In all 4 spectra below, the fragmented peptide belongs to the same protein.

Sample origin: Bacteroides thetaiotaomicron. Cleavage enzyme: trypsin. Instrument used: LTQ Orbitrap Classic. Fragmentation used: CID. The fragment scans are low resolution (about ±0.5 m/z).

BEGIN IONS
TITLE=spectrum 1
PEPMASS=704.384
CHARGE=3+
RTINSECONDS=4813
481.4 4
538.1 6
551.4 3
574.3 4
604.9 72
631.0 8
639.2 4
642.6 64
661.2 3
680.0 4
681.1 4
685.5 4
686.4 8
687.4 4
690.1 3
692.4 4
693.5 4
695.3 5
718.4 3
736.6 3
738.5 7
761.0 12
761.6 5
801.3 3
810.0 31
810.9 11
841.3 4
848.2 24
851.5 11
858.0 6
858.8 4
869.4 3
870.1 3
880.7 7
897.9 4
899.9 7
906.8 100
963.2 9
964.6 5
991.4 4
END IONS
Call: ADIPENIKEHLIVELYSK
ID confidence: 99%
Peak annotations:
y9²⁺: 551.4
b10²⁺: 574.3
y15³⁺: 604.9
b11²⁺: 631.0
y16³⁺: 642.6
y11²⁺: 680.0
y6: 738.5
y7: 851.5
y15²⁺: 906.8
y16²⁺: 963.2
y8: 964.6

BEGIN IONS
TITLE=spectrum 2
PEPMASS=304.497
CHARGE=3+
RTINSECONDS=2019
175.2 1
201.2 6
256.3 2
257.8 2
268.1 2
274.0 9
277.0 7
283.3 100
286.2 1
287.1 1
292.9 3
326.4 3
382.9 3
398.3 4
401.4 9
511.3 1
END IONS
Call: M(+15.99)LHIPER
ID confidence: 99%
Peak annotations:
y3²⁺: 201.2
b4²⁺: 256.3
y5²⁺: 326.4
y6²⁺: 382.9
b3: 398.3
y3: 401.4
b4: 511.3

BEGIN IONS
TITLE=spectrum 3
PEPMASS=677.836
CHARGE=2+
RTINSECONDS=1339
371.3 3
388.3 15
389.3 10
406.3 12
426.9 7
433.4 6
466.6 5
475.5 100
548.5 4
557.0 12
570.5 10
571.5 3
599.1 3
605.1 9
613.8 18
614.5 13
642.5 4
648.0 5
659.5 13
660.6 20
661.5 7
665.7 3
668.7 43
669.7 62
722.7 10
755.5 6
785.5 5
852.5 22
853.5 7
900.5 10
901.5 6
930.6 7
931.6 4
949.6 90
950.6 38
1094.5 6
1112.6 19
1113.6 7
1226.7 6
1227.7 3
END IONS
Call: KNYPPGQHGNSR
ID confidence: 99%
Peak annotations:
b3-H2O: 388.3
b3: 406.3
y8²⁺: 426.9
y4: 433.4
y9²⁺: 475.5
y10²⁺: 557.0
y5: 570.5
y5 13C: 571.5
y11-H2O²⁺: 605.1
y11²⁺: 613.8
p-H2O²⁺: 668.7
y7: 755.5
b7: 785.5
y8: 852.5
y8 13C: 853.5
y9: 949.6
y9 13C: 950.6
y10-H2O: 1094.5
y10: 1112.6
y10 13C: 1113.6
y11: 1226.7
y11 13C: 1227.7

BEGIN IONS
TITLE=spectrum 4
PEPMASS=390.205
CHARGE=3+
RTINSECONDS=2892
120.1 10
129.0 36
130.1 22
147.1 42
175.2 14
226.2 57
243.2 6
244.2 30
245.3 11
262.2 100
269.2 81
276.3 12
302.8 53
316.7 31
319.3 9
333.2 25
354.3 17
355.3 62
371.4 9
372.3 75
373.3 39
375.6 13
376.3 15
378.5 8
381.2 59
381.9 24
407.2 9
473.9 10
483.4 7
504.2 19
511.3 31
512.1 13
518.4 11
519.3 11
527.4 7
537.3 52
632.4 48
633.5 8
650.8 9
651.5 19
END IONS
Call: KFGEGIFGADK
ID confidence: 99%
Peak annotations:
imm F: 120.1
y1-H2O: 129.0
y1: 147.1
y2: 262.2
y5²⁺: 269.2
b2: 276.3
b6²⁺: 316.7
y3 or b3: 333.2
y7²⁺: 354.3
b5: 519.3
y5: 537.3
b6: 632.4
b6 13C: 633.5

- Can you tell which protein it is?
  Small ribosomal subunit protein uS4 (rpsD, Q8A4A1).

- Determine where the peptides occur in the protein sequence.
  KFGEGIFGADK (14-24), KNYPPGQHGNSR (29-40), MLHIPER (177-183), ADIPENIKEHLIVELYSK (184-201).

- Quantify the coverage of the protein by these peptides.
  The peptides include 48 of the 201 residues of the protein (24%).